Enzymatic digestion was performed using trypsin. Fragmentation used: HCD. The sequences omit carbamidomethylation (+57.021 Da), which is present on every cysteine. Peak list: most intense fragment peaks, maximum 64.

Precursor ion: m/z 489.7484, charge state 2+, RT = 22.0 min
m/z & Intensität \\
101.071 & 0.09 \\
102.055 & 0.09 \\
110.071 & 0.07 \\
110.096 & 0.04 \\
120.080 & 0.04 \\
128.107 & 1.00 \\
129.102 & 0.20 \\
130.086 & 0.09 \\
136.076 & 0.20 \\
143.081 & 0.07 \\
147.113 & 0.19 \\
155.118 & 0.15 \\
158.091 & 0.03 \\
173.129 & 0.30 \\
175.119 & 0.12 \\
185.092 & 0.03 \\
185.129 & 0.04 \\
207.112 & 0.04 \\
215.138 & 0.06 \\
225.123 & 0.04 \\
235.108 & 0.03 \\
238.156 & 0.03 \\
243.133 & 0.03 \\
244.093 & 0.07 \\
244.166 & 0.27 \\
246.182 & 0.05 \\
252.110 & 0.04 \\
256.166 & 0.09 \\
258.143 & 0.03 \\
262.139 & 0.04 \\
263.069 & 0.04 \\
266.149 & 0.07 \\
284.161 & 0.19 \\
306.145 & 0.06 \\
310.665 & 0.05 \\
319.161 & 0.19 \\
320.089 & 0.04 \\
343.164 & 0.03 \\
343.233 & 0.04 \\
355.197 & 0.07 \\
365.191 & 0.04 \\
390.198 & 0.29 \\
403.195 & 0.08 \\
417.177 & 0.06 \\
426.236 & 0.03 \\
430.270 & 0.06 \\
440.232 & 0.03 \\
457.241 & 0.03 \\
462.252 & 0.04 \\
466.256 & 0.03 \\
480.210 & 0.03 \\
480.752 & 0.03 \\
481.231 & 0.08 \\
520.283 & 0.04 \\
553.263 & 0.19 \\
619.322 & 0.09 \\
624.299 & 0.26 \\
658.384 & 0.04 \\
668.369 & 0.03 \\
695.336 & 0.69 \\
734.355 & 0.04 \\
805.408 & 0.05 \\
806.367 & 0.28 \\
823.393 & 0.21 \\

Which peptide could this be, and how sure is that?
#1 (ac)-LQAAYAGDK (prob. 99%)

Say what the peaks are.
- a1, 128.11
- y7, 695.34
- y4, 390.20
- y8-17, 806.37
- y6, 624.30
- y8, 823.39
- y1-18, 129.10
- imm Y, 136.08
- b2, 284.16
- y1, 147.11
- y3, 319.16
- y5, 553.26
- imm Q, 101.07
- a2, 256.17
- y1-17, 130.09
- p-17(2+), 481.23
- y8-18(2+), 403.20
- int(AA), 143.08
- int(AGD), 244.09
- b2-18, 266.15
- b3, 355.20
- int(AAY), 306.15
- y2, 262.14
- int(AY-28), 207.11
- b4, 426.24
- int(AY), 235.11